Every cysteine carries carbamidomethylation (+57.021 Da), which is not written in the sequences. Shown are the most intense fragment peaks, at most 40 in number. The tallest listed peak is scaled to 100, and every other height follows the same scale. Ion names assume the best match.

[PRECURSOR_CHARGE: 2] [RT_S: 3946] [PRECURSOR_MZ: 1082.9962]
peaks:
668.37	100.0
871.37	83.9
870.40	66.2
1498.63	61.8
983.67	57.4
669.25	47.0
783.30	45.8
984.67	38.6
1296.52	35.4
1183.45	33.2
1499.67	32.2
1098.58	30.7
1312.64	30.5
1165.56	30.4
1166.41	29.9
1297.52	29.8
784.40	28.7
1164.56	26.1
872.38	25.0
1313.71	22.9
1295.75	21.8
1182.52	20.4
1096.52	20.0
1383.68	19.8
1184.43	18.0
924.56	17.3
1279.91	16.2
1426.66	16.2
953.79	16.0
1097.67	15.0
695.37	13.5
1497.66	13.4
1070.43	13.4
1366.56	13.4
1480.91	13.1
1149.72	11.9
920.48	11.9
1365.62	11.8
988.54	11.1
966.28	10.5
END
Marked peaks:
668.37	y6
783.30	y7 +D
870.40	y8 +S
983.67	y9 +L
1096.52	y10 +I
1312.64	y12 +SE
1182.52	b10
1497.66	b13 +LSD
1164.56	b10-H2O
1165.56	b10-NH3
1365.62	b12-NH3
669.25	y6 M+1
784.40	y7 M+1
984.67	y9 M+1
1097.67	y10 M+1
1313.71	y12 M+1
Hits: {"GYFNEELSEILSDPSDDTK[Label:13C(6)]": 0.90}
Calculated monoisotopic mass: 2163.9791 Da; Precursor error: -0.6 ppm; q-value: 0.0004; Measured neutral mass: 2163.978 Da

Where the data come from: Origin (species): Mus musculus. Sample details: treatment: pulsed SILAC heavy lysine diet. Peptides were produced with trypsin as the protease. The spectra were recorded with CID fragmentation. Expect fragment mass errors of up to 0.5 m/z.